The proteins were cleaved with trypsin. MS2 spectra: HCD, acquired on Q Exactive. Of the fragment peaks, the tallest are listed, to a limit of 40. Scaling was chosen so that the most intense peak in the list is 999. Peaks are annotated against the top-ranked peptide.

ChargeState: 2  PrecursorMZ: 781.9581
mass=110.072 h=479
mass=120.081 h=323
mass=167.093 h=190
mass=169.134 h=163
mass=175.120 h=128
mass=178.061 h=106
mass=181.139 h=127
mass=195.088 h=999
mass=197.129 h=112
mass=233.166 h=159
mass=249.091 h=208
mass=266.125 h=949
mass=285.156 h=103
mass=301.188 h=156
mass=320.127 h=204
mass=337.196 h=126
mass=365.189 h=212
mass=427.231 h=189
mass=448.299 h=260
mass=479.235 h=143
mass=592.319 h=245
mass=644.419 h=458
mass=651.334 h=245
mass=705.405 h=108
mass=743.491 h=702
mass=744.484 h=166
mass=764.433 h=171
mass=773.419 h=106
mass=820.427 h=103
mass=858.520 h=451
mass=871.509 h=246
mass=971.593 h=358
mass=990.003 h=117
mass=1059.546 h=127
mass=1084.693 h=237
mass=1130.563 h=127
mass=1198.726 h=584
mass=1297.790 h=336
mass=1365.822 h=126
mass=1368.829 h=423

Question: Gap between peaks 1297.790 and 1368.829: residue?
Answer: Gap of 71.039 observed, consistent with residue mass 71.037 for alanine (A).

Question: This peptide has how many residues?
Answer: The peptide has 15 residues.

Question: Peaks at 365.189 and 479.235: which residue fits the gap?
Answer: The residue mass of asparagine (N) is 114.043, which matches the gap of 114.046.

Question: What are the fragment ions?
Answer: [(181.14, "y1 +R(+6.02)"), (448.30, "y4 +PVA"), (644.42, "y6 +PV"), (743.49, "y7 +V"), (858.52, "y8 +D"), (971.59, "y9 +L"), (1084.69, "y10 +L"), (1198.73, "y11 +N"), (1297.79, "y12 +V"), (1368.83, "y13 +A"), (195.09, "b2 +GH"), (266.13, "b3 +A"), (365.19, "b4 +V"), (479.24, "b5 +N"), (592.32, "b6 +L"), (705.41, "b7 +L"), (820.43, "b8 +D"), (167.09, "a2"), (337.20, "a4"), (169.13, "int(VP-CO)"), (197.13, "int(VP)"), (285.16, "int(AVN)"), (110.07, "imm. H")]

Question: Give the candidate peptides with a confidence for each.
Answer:
- GHAVNLLDVPVPVAR(+6.02) (confidence 99%)

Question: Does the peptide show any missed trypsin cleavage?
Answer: No missed sites.

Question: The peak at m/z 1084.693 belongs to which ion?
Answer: Peak m/z 1084.693 -> y10: the last 10 residues (LLDVPVPVAR), charge 1+.

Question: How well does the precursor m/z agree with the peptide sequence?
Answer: By calculation the m/z is 781.9591, which means an error of -1.2 ppm.

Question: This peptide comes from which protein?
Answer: Dynamin-1-like protein (DNM1L, O00429), residues 620 to 634.